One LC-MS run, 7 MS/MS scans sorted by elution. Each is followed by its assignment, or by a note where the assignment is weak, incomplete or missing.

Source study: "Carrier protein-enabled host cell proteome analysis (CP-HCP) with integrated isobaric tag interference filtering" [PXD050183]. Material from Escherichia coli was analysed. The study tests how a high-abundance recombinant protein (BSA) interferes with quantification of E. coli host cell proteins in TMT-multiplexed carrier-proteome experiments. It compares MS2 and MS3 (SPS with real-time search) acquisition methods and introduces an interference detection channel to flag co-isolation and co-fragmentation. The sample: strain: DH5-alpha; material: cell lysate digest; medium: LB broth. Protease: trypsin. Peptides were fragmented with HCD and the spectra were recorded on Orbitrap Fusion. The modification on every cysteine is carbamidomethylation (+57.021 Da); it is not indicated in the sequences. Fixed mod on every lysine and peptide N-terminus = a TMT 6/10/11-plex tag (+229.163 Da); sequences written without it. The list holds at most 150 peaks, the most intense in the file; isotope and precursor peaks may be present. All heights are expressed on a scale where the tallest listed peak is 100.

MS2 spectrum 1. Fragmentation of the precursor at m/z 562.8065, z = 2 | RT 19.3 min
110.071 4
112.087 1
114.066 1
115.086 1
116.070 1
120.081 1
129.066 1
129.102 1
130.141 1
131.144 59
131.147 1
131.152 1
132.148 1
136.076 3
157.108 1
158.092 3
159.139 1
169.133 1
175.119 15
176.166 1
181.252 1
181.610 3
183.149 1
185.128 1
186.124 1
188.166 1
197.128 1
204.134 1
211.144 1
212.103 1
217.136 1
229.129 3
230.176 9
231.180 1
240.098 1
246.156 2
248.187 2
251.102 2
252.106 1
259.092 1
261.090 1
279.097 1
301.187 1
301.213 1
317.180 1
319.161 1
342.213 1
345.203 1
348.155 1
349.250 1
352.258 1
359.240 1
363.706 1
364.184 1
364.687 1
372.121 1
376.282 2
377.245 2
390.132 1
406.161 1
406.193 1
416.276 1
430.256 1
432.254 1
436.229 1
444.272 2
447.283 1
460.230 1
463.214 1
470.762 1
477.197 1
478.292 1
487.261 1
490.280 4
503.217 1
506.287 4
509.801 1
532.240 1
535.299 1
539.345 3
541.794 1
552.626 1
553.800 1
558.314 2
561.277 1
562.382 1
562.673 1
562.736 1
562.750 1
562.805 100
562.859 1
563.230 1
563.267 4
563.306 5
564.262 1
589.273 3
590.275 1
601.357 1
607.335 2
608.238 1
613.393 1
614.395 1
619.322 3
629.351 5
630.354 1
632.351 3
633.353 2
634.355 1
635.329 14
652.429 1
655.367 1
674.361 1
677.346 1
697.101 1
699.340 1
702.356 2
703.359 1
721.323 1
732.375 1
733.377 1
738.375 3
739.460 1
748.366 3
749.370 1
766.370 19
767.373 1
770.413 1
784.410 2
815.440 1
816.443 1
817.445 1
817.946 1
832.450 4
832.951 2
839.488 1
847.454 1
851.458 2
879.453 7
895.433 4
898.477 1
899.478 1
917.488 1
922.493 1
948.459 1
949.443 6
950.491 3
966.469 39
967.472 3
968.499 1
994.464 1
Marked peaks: immonium R-NH3 (112.087); immonium F (120.081); reporter ion (130.141); reporter ion (131.144); reporter ion (131.147); reporter ion 13C (132.148); y1-H2O+ (157.108); y1-NH3+ (158.092); y1+ (175.119); y2-NH3+ (229.129); y2+ (246.156); y3-NH3+ (342.213); a1+ (349.250); y3+ (359.240); int(EEM-H2O) (372.121); b1+ (377.245); int(EEM) (390.132); a2+ (478.292); y4+ (490.280); int(EEMI) (503.217); b2+ (506.287); p-H2O++ (553.800); p++ (562.805); a3+ (607.335); y5+ (619.322); b3+ (635.329); a4+ (738.375); y6+ (748.366); y6+ 13C (749.370); b4+ (766.370); b4+ 13C (767.373); a5+ (851.458); b5+ (879.453); a6+ (922.493); b6+ (950.491)
Sequence: FEEMIAR (0.98)
Molecular formula: C47[13C]4H82N11[15N]O14S | Precursor mass error: +7.6 ppm | Intensity explained: 59% | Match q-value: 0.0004 | Taxon: Escherichia coli | Neutral mass: 1123.598 Da

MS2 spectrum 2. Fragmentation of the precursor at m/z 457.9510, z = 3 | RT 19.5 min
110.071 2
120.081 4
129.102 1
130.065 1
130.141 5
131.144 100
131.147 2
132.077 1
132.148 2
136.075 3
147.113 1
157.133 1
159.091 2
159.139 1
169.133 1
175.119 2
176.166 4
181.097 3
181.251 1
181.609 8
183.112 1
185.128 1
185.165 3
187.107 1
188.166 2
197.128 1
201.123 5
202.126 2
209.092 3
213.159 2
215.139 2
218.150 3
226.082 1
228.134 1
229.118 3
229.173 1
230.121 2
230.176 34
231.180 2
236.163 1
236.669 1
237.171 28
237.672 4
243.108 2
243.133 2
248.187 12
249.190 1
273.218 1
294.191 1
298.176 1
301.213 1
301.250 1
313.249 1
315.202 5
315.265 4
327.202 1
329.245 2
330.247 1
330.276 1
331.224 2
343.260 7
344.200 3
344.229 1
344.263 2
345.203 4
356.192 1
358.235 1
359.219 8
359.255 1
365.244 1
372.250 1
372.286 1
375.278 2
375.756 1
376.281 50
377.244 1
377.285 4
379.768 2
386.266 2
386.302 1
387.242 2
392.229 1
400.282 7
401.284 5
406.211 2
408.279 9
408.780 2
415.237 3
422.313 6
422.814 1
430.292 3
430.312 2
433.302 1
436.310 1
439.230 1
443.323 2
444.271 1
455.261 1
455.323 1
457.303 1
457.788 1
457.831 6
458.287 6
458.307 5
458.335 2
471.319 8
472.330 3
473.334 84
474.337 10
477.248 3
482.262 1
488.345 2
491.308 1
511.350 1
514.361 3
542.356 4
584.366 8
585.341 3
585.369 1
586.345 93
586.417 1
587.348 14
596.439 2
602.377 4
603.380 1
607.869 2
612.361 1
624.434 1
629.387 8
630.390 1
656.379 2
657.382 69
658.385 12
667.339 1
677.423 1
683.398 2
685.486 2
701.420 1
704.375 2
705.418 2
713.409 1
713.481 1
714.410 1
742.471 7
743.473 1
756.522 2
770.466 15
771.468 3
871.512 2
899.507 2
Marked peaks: reporter ion (130.141); reporter ion (131.144); reporter ion (131.147); reporter ion 13C (132.148); y2++ (237.171); y2++ 13C (237.672); a1+ (315.265); b1+ (343.260); b1+ 13C (344.263); y4++ (358.235); y1-NH3+ (359.255); a2+ (372.286); y1+ (376.281); y1+ 13C (377.285); b2+ (400.282); a3+ (443.323); y2-H2O+ (455.323); b3+ (471.319); y2+ (473.334); y2+ 13C (474.337); y3-H2O+ (584.366); y3-NH3+ (585.341); y3-H2O+ 13C (585.369); b4+ (586.345); b4+ 13C (587.348); y3+ (602.377); y3+ 13C (603.380); a5+ (629.387); a5+ 13C (630.390); b5+ (657.382); b5+ 13C (658.385); a6+ (742.471); a6+ 13C (743.473); b6+ (770.466); b6+ 13C (771.468); a7+ (871.512); b7+ (899.507)
Sequence: LGADALEPK (0.99)
Molecular formula: C56[13C]8H108N12[15N]2O18 | Precursor mass error: +9.9 ppm | Intensity explained: 68% | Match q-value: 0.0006 | Taxon: Escherichia coli | Neutral mass: 1370.831 Da

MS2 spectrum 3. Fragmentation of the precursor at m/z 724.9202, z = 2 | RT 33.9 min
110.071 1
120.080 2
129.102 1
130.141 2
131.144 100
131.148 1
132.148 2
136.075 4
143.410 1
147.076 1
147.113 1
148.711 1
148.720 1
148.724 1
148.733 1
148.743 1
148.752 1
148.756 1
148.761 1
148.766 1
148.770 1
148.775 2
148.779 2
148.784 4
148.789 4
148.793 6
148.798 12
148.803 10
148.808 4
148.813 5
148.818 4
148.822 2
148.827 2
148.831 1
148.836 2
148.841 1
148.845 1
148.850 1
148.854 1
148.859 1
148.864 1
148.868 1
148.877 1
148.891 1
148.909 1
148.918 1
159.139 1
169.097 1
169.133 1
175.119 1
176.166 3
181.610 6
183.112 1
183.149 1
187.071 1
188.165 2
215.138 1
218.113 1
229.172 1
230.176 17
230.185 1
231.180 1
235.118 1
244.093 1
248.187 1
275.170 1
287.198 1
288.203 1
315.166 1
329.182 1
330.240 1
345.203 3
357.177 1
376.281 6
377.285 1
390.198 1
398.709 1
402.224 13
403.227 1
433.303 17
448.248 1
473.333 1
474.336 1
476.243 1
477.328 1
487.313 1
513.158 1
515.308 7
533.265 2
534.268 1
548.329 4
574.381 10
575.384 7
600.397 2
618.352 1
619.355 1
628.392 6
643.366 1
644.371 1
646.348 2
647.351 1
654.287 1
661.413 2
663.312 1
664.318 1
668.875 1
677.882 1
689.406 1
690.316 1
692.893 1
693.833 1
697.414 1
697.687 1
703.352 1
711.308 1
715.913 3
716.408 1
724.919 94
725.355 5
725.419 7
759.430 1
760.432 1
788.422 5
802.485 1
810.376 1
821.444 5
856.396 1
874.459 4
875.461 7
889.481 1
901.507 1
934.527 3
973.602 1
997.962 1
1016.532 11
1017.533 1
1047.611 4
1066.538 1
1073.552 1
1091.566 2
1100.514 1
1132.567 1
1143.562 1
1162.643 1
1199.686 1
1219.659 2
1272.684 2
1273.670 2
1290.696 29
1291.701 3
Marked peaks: reporter ion (130.141); reporter ion (131.144); reporter ion (131.148); reporter ion 13C (132.148); b1+ (287.198); y1+ (376.281); y1+ 13C (377.285); b2+ (402.224); b2+ 13C (403.227); y2+ (433.303); a3+ (487.313); b3+ (515.308); y3+ (548.329); a4+ (600.397); b4+ (628.392); y4+ (661.413); p-H2O++ (715.913); p-H2O++ 13C (716.408); p++ (724.919); p++ 13C (725.419); a5+ (760.432); b5+ (788.422); y5+ (821.444); b6+ (901.507); y6+ (934.527); b7+ (1016.532); b7+ 13C (1017.533); y7+ (1047.611); b8+ (1073.552); y8+ (1162.643)
Sequence: GDLICLDGK (0.99)
Molecular formula: C57[13C]8H111N13[15N]2O19S | Precursor mass error: +10.2 ppm | Intensity explained: 56% | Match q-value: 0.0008 | Taxon: Escherichia coli | Neutral mass: 1447.826 Da

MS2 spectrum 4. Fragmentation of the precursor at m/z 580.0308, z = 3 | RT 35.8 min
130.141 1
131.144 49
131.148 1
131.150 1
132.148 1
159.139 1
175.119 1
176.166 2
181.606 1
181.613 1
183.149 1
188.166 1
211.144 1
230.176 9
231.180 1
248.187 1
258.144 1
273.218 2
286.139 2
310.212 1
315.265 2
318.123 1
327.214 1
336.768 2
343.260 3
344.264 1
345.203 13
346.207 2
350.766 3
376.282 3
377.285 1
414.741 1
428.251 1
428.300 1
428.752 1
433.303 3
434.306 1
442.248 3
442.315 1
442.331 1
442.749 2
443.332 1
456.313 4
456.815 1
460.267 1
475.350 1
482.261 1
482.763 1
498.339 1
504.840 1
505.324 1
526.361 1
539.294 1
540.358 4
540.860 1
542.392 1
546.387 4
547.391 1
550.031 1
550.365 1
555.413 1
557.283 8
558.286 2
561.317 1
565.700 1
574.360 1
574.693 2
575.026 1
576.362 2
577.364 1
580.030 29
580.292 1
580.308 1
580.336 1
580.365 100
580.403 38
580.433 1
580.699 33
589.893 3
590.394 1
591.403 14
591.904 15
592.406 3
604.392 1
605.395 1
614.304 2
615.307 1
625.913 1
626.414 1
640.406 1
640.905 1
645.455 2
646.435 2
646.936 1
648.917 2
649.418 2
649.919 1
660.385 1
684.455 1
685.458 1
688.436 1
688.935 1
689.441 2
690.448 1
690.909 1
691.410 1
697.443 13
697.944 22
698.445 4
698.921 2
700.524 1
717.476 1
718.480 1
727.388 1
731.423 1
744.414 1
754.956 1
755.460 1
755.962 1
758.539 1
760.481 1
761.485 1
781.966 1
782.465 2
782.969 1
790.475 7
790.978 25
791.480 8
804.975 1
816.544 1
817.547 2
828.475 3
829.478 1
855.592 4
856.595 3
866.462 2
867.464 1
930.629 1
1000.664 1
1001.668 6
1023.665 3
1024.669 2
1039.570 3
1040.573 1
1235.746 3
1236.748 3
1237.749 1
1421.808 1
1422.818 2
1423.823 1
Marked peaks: reporter ion (130.141); reporter ion (131.144); reporter ion (131.148); reporter ion (131.150); reporter ion 13C (132.148); int(N(deam)GI) (286.139); int(PLV) (310.212); int(GIR) (327.214); b1+ (345.203); b1+ 13C (346.207); y1+ (376.282); y1+ 13C (377.285); y6++ (428.300); y2+ (433.303); y2+ 13C (434.306); b2+ (442.248); b7-NH3++ (482.261); b7-NH3++ 13C (482.763); int(PN(deam)GIR) (539.294); y3+ (546.387); y3+ 13C (547.391); b3+ (557.283); b3+ 13C (558.286); p-NH3+++ (574.360); p+++ (580.030); y9++ (591.403); y9++ 13C (591.904); y9++ 13C2 (592.406); b4+ (614.304); b4+ 13C (615.307); y10-NH3++ (640.406); y10-NH3++ 13C (640.905); y4+ (645.455); y10++ (648.917); y10++ 13C (649.418); y10++ 13C2 (649.919); y11-NH3++ (688.935); y11-NH3++ 13C (689.441); y11++ (697.443); y11++ 13C (697.944); y11++ 13C2 (698.445); b5+ (727.388); y5+ (758.539); y6+ (855.592); y6+ 13C (856.595); b6-NH3+ (866.462); b6-NH3+ 13C (867.464)
Sequence: DPN(deam)GIRPLVLGK (0.98)
Molecular formula: C73[13C]8H138N18[15N]2O21 | Precursor mass error: +8.7 ppm | Intensity explained: 40% | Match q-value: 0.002 | Taxon: Escherichia coli | Neutral mass: 1737.071 Da

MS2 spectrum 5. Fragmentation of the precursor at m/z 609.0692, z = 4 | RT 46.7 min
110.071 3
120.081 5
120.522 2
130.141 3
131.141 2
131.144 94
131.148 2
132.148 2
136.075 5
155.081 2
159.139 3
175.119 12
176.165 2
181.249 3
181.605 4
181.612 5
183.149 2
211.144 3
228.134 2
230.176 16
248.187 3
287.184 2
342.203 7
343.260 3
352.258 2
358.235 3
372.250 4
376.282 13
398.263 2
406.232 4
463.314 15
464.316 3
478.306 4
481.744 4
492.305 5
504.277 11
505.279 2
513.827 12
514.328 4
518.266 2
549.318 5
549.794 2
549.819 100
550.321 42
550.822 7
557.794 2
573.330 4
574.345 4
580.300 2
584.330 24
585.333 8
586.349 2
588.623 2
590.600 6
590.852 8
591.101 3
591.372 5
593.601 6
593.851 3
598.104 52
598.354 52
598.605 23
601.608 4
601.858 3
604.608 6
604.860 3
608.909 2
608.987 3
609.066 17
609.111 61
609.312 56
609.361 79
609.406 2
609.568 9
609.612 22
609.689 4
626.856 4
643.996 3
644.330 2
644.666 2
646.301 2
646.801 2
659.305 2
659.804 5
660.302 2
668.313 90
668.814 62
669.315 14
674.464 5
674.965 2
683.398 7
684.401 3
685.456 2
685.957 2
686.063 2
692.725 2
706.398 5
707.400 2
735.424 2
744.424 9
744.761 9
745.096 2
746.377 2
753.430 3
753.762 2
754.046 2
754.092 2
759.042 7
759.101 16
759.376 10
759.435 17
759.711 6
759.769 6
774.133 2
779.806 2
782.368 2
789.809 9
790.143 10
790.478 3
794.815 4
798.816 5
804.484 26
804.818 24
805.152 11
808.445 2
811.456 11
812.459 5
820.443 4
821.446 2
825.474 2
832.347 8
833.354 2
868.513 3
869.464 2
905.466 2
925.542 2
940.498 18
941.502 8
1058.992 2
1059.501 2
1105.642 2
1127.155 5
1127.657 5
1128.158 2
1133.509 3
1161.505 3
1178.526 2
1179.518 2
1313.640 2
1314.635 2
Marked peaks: reporter ion (130.141); reporter ion (131.141); reporter ion (131.144); reporter ion (131.148); reporter ion 13C (132.148); y3-H2O++ (287.184); b2+ (372.250); y1+ (376.282); y2+ (463.314); y2+ 13C (464.316); y7++ (518.266); y3-NH3+ (574.345); b4+ (584.330); b4+ 13C (585.333); y3+ (591.372); p++++ (609.066); b5+ (683.398); b5+ 13C (684.401); y4+ (706.398); y4+ 13C (707.400); b6+ (811.456); b6+ 13C (812.459); y5+ (820.443); y5+ 13C (821.446)
Sequence: AAPDVQLLMN(deam)DSQNDQSK (0.50); else AAPDVQLLMNDSQNDQSK as its M+1 isotope (0.35); else AAPDVQLLMNDSQ(deam)NDQSK (0.05)
Deamidation and a 13C precursor both add about 1 Da.
Taxon: Escherichia coli | Neutral mass: 2432.248 Da

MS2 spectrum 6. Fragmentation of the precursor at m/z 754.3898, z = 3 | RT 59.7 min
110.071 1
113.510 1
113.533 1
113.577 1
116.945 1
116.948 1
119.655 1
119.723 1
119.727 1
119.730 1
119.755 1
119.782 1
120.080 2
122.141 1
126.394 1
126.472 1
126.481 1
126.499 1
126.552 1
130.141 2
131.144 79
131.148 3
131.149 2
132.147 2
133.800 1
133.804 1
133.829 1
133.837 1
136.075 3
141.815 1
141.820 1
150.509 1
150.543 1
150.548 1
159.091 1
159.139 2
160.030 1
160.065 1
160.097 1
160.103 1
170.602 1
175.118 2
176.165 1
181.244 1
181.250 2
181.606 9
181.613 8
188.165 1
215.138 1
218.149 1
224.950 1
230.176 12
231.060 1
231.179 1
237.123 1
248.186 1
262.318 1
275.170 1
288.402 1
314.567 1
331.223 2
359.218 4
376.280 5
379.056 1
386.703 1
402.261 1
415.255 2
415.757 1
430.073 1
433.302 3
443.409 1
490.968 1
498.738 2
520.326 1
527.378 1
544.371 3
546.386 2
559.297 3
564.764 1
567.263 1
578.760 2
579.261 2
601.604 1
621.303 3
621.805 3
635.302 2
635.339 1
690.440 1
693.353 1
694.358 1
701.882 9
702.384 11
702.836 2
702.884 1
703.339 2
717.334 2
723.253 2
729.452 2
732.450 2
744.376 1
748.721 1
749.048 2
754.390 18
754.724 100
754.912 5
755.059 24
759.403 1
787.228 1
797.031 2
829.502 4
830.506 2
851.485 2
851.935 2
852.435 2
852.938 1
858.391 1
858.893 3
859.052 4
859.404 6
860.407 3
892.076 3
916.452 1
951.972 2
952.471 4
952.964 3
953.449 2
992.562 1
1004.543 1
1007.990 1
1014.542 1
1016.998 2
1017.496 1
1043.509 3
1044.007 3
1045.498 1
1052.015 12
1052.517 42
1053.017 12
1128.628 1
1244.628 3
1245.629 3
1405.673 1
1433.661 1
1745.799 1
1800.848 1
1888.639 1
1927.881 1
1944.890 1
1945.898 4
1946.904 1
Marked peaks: no assignments
Sequence: no peptide assigned
Neutral mass: 2260.148 Da

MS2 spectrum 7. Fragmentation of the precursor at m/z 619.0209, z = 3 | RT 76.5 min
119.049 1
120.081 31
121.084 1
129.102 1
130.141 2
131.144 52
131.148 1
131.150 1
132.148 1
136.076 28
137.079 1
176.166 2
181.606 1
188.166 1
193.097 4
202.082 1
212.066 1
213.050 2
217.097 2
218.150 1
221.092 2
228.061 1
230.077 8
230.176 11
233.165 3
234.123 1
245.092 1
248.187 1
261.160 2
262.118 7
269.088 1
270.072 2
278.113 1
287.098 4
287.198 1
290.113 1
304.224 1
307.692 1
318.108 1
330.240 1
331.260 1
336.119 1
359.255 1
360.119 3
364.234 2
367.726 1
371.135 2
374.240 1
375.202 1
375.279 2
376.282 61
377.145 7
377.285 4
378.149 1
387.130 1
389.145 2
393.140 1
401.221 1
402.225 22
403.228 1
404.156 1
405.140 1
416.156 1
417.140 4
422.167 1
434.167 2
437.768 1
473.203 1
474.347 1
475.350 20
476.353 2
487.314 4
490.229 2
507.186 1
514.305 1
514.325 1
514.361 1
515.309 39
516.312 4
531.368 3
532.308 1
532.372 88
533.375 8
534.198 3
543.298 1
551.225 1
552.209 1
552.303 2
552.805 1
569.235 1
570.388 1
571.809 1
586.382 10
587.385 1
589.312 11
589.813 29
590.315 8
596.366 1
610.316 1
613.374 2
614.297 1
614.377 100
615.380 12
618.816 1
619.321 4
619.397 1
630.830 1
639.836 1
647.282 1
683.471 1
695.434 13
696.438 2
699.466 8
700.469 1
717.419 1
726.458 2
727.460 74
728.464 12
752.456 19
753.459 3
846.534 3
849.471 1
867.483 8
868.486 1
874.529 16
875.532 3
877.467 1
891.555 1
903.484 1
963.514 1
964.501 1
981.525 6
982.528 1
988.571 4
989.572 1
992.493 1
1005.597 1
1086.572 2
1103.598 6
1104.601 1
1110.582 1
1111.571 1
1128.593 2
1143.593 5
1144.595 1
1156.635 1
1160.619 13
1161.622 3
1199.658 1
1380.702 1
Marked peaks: immonium F (120.081); immonium F 13C (121.084); reporter ion (130.141); reporter ion (131.144); reporter ion (131.148); reporter ion (131.150); reporter ion 13C (132.148); immonium Y (136.076); immonium Y 13C (137.079); int(GY-CO) (193.097); int(ND-CO) (202.082); int(GY) (221.092); int(ND) (230.077); int(IF-CO) (233.165); int(FN-CO) (234.123); int(IF) (261.160); int(FN) (262.118); int(GYG) (278.113); int(NDG) (287.098); b1+ (287.198); int(DGY) (336.119); y1-NH3+ (359.255); int(IFN) (375.202); y1+ (376.282); int(FND) (377.145); y1+ 13C (377.285); int(FND) 13C (378.149); int(DGYG) (393.140); b2+ (402.225); b2+ 13C (403.228); int(FNDG) (434.167); y2+ (475.350); y2+ 13C (476.353); a3+ (487.314); int(IFND) (490.229); y3-H2O+ (514.361); b3+ (515.309); b3+ 13C (516.312); y3+ (532.372); y3+ 13C (533.375); a4+ (586.382); a4+ 13C (587.385); b4-H2O+ (596.366); b4+ (614.377); b4+ 13C (615.380); y4+ (695.434); y4+ 13C (696.438); a5+ (699.466); a5+ 13C (700.469); b5+ (727.460); b5+ 13C (728.464); y5+ (752.456); y5+ 13C (753.459); a6+ (846.534); y6-H2O+ (849.471); y6+ (867.483); y6+ 13C (868.486); b6+ (874.529); b6+ 13C (875.532); y7-H2O+ (963.514); y7-NH3+ (964.501); y7+ (981.525); y7+ 13C (982.528); b7+ (988.571); b7+ 13C (989.572); b8-NH3+ (1086.572); b8+ (1103.598); b8+ 13C (1104.601); y8-H2O+ (1110.582); y8-NH3+ (1111.571); y8+ (1128.593); b9-NH3+ (1143.593); b9-NH3+ 13C (1144.595); b9+ (1160.619); b9+ 13C (1161.622); b11+ (1380.702)
Sequence: GDIVIFNDGYGVK (0.99)
Molecular formula: C80[13C]8H137N17[15N]2O24 | Precursor mass error: +6.2 ppm | Intensity explained: 84% | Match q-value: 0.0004 | Taxon: Escherichia coli | Neutral mass: 1854.041 Da